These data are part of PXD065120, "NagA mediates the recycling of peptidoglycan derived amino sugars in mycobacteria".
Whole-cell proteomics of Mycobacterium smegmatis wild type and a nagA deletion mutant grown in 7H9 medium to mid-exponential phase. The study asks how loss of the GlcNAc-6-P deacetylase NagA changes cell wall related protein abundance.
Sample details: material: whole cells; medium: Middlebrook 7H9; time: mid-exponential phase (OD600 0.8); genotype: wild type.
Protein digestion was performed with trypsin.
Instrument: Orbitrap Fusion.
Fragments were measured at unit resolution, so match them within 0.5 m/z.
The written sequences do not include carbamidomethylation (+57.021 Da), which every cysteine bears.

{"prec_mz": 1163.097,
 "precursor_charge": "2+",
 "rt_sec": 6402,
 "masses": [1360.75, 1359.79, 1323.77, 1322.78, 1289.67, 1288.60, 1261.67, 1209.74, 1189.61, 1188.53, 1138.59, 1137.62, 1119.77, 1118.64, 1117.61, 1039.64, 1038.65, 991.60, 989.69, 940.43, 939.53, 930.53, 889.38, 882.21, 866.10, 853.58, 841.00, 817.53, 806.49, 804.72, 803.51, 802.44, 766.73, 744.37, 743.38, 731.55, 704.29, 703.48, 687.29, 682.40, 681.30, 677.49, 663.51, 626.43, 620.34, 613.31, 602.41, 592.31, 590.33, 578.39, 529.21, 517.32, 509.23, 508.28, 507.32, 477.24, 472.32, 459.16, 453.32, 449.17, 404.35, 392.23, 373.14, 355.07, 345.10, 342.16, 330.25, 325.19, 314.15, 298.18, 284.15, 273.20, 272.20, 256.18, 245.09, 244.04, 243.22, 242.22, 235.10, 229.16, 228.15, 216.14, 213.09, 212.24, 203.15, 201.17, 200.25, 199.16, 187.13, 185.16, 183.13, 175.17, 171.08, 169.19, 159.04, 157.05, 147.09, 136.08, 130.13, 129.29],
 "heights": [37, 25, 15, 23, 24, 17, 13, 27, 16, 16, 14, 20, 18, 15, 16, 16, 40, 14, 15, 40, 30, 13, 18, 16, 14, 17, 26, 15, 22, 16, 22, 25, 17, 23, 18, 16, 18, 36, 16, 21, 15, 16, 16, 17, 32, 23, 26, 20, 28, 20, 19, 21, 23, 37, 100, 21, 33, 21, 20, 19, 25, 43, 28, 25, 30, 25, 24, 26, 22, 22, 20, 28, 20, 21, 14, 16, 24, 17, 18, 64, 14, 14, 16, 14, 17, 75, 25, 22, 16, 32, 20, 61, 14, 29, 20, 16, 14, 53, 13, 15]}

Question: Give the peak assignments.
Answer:
175.17 y1+
590.33 y6+
703.48 y7+
802.44 y8+
939.53 y9+
1038.65 y10+
1137.62 y11+
1322.78 y13+
853.58 y16++
229.16 b2+
392.23 b3+
507.32 b4+
620.34 b5+
1117.61 b9+
1188.53 b10+
602.41 b5-H2O+
201.17 a2+
592.31 a5+
136.08 imm. Y
508.28 b4+ M+1
704.29 y7+ M+1
1039.64 y10+ M+1
1138.59 y11+ M+1
1323.77 y13+ M+1

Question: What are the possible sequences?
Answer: DIYDLYGYNAVVHVLSASGIR
ID confidence: 99%
Not ruled out: none found

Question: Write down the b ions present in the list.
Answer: b2, b3, b4, b5, b9 and b10.

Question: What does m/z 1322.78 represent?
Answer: The ion y13+ gives the peak at m/z 1322.78; it corresponds to the last 13 residues (NAVVHVLSASGIR), charge 1+.

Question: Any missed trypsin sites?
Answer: No.

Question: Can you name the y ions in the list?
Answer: y1, y6, y7, y8, y9, y10, y11, y13 and y16.